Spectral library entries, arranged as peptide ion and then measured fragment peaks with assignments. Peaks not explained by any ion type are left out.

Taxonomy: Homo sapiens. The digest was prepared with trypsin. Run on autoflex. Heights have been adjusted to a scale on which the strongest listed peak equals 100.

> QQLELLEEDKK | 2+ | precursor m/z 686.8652
* 240.097;19 <b2-NH3>
* 243.132;5 <internal LE>
* 352.199;5 <b3-H2O>
* 353.177;5 <b3-NH3>
* 356.216;10 <internal LEL>
* 370.203;5 <b3>
* 481.241;12 <b4-H2O>
* 482.217;22 <b4-NH3>
* 502.261;5 <y8++>
* 519.275;6 <y4>
* 595.308;10 <b5-NH3>
* 648.319;35 <y5>
* 677.867;75 <parent-H2O++>
* 678.363;100 <parent-NH3++>
* 761.405;49 <y6>
* 874.482;38 <y7>
* 1003.530;26 <y8>
* 1116.610;39 <y9>
Conf.: 99%